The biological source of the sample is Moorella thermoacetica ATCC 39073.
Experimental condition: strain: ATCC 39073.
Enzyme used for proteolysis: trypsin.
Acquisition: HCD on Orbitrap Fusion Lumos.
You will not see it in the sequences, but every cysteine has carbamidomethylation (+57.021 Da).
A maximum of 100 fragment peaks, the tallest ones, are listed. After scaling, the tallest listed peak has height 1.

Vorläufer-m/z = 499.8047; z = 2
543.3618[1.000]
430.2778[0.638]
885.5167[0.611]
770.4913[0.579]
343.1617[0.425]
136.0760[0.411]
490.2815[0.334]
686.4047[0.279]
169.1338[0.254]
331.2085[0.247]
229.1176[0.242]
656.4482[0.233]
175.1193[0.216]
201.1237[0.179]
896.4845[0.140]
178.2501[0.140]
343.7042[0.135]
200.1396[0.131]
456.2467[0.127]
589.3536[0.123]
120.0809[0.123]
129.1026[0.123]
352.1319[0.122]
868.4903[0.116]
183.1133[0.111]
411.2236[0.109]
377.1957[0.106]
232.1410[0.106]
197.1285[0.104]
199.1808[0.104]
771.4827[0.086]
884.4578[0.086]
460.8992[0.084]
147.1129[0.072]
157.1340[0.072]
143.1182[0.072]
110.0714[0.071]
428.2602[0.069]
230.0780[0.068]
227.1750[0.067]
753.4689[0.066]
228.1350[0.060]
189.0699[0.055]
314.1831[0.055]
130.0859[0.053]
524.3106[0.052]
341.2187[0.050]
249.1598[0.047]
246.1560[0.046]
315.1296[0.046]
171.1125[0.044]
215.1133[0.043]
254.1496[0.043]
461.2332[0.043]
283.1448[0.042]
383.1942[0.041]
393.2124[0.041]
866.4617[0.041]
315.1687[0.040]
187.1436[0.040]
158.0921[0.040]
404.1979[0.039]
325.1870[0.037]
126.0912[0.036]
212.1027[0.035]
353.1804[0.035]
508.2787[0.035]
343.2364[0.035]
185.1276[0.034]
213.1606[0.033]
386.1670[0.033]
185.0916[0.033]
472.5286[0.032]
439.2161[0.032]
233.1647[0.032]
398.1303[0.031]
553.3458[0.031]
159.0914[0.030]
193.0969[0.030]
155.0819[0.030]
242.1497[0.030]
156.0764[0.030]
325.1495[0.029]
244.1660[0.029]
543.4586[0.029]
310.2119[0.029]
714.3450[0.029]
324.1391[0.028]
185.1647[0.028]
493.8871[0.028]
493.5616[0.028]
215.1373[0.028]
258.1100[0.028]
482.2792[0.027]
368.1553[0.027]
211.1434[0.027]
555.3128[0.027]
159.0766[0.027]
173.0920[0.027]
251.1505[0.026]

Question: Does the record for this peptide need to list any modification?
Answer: No.

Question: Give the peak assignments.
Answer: 175.1193 is y1; 232.1410 is y2; 331.2085 is y3; 430.2778 is y4; 543.3618 is y5; 656.4482 is y6; 770.4913 is y7; 885.5167 is y8; 229.1176 is b2; 343.1617 is b3; 456.2467 is b4; 158.0921 is y1-NH3; 215.1133 is y2-NH3; 314.1831 is y3-NH3; 753.4689 is y7-NH3; 868.4903 is y8-NH3; 325.1495 is b3-H2O; 439.2161 is b4-NH3; 201.1237 is a2; 315.1687 is a3; 185.1647 is int. LV-CO; 199.1808 is int. LL-CO; 200.1396 is int. NL-CO; 213.1606 is int. LV; 227.1750 is int. LL; 228.1350 is int. NL; 230.0780 is int. DN; 341.2187 is int. NLL

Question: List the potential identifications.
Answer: {"IDNLLVVGR": "99%"}

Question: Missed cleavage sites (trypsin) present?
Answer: No.

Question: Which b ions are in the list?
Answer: b2, b3 and b4.

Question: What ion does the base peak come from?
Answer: You are looking at y5 at m/z 543.3618, which corresponds to the last 5 residues (LVVGR), charge 1+.

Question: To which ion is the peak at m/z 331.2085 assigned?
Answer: At m/z 331.2085: y3, corresponding to the last 3 residues (VGR), charge 1+.